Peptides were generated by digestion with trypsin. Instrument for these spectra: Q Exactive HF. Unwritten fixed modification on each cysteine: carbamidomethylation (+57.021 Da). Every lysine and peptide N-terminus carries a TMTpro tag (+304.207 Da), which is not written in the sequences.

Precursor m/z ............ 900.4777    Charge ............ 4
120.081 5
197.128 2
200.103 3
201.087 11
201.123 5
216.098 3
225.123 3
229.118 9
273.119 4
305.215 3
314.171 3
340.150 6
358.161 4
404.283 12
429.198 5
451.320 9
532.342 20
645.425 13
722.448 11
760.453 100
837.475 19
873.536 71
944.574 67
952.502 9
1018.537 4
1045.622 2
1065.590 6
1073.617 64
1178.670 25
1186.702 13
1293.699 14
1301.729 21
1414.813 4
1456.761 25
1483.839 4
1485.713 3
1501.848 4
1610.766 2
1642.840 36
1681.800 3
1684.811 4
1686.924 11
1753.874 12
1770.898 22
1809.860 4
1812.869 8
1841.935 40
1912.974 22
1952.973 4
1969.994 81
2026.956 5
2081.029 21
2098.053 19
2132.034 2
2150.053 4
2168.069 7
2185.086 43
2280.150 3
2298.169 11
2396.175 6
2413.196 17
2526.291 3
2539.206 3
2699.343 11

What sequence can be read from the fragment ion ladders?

Precursor m/z 900.4777 at 4+ works out to 3597.882 Da neutral mass.

y ladder, starting at 19.018 for water plus a proton, read from the C-terminus:
y1 451.320: +432.302 = K(+304.21)
y3 722.448: +271.128 = maybe D + R; order not shown
y4 837.475: +115.027 = D
y5 952.502: +115.027 = D
y6 1065.590: +113.088 = L/I
y7 1178.670: +113.080 = L/I
y8 1293.699: +115.029 = D
y9 1456.761: +163.062 = Y
y10 1642.840: +186.079 = W
y11 1770.898: +128.058 = Q
y12 1841.935: +71.037 = A
y13 1912.974: +71.039 = A
y14 1969.994: +57.020 = G
y15 2098.053: +128.059 = Q
y16 2185.086: +87.033 = S
y17 2298.169: +113.083 = L/I
y18 2413.196: +115.027 = D
y19 2526.291: +113.095 = L/I
End of the y ladder to MH+: 1072.60 = an unassigned stretch

b series (read from the N-terminus; start 1.007, a proton):
b1 404.283: +403.276 = V with the terminal +304.21
b2 532.342: +128.059 = Q
b3 645.425: +113.083 = L/I
b4 760.453: +115.028 = D
b5 873.536: +113.083 = L/I
b6 944.574: +71.038 = A
b7 1073.617: +129.043 = E
b8 1186.702: +113.085 = L/I
b9 1301.729: +115.027 = D
b10 1414.813: +113.084 = L/I
b11 1501.848: +87.035 = S
b13 1686.924: +185.076 = maybe A + N, or G + Q; order not shown

These steps get as far as VQLDLAELDLSQGAAQWYDLLDD[gap 271.128]K, leaving the gaps open. I and L are not distinguished.

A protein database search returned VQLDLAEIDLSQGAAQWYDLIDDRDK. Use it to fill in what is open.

Gap 271.128 -> RD (271.128)
Total: 3597.881 Da calculated, 3597.882 Da from the precursor.

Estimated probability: 0.99
Fragment annotation:
200.103,internal AQ
201.087,internal AE
201.123,internal LS
216.098,internal SQ
229.118,internal LD
273.119,internal SQG
305.215,intact tag
314.171,internal LAE
340.150,internal EID-H2O
358.161,internal EID
404.283,b1
429.198,internal DLAE
451.320,y1
532.342,b2
645.425,b3
722.448,y3
760.453,b4
837.475,y4
873.536,b5
944.574,b6
952.502,y5
1045.622,a7
1065.590,y6
1073.617,b7
1178.670,y7
1186.702,b8
1293.699,y8
1301.729,b9
1414.813,b10
1456.761,y9
1483.839,b11-H2O
1501.848,b11
1642.840,y10
1686.924,b13
1753.874,y11-NH3
1770.898,y11
1841.935,y12
1912.974,y13
1952.973,y14-NH3
1969.994,y14
2081.029,y15-NH3
2098.053,y15
2168.069,y16-NH3
2185.086,y16
2280.150,y17-H2O
2298.169,y17
2396.175,y18-NH3
2413.196,y18
2526.291,y19